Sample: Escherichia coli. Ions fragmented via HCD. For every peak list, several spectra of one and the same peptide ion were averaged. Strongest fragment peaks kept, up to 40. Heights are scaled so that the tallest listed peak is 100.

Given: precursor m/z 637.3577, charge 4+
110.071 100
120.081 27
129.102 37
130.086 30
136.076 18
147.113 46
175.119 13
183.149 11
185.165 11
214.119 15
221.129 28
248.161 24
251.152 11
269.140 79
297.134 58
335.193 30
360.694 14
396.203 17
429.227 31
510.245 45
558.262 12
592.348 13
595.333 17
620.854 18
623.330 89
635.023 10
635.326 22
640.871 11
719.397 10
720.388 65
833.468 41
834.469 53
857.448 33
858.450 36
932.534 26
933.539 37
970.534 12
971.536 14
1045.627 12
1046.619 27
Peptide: LEDIRQWVNLPLVLHGASGLSTK
Chance of being right: 90%
Next best: n/a
Modified residues: none; Formula: C115H188N32O33; Stretches of unproven order: L1-V13, G16-L20
Explained peaks:
  110.07 Imm-H
  129.10 y_1-H2O
  130.09 y_1-NH3
  147.11 y_1
  248.16 y_2
  335.19 y_3
  360.69 y_8^2
  429.23 y_9^2
  720.39 y_8
  857.45 y_9
  858.45 y_9 M+1
  970.53 y_10
  971.54 y_10 M+1